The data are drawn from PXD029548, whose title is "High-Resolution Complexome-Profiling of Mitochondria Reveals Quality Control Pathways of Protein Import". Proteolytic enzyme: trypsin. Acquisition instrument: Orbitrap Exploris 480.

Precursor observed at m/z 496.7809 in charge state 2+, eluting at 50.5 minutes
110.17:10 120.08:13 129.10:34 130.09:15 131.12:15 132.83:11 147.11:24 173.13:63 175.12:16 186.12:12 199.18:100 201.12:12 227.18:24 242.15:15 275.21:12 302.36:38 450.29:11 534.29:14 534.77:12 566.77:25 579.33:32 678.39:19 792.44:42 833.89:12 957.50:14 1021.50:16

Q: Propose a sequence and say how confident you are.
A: {"SLNVEFKR": "99%"}

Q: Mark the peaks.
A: [(120.08, "immonium F"), (173.13, "a2"), (175.12, "y1"), (201.12, "b2"), (450.29, "y3"), (579.33, "y4"), (678.39, "y5"), (792.44, "y6")]

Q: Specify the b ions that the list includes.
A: b2.

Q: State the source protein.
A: Increased sodium tolerance protein 2 (IST2, P38250), residues 26 to 33.

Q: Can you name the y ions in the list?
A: y1, y3, y4, y5 and y6.